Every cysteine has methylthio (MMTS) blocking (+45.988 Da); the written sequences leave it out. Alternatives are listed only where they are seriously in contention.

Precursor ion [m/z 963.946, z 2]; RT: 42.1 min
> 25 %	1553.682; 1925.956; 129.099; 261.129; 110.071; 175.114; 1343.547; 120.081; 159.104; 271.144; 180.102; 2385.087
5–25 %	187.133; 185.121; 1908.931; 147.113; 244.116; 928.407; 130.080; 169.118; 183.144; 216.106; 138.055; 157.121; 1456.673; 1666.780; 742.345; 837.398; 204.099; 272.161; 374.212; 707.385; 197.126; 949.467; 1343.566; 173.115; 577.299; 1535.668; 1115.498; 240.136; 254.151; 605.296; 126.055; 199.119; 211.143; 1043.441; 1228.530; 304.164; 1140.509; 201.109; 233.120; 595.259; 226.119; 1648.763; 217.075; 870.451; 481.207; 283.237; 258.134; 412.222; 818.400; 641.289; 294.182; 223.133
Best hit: IM[+15.9949]LPIGGADDGEHSQNEK (confidence 0.90)
Mods: oxidation on M2; Elemental formula: C79H127N23O31S; Monoisotopic mass: 1925.8789 Da; Intensity explained: 30%; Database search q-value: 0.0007; Measured neutral mass: 1925.877 Da; Cleavage: one end was not made by the enzyme; Order not fixed by the main ion series: I1-M2, P4-I5, G6-D9, G11-E12, S14-E17
Assignments:
immonium H 110.071
y1 147.113
b2 261.129
b3 374.212
y5 605.296
y6 742.345
y8 928.407
y9 1043.441
y13 1343.547
y15-H2O 1535.668
y15 1553.682
y16-H2O 1648.763
y16 1666.780

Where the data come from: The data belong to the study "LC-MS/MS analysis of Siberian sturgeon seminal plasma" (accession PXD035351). The material is from Acipenser baerii. The sample: material: seminal plasma; treatment: LH-RH injection. Proteins were proteolysed with trypsin. What were the spectra measured on? Orbitrap Exploris 480.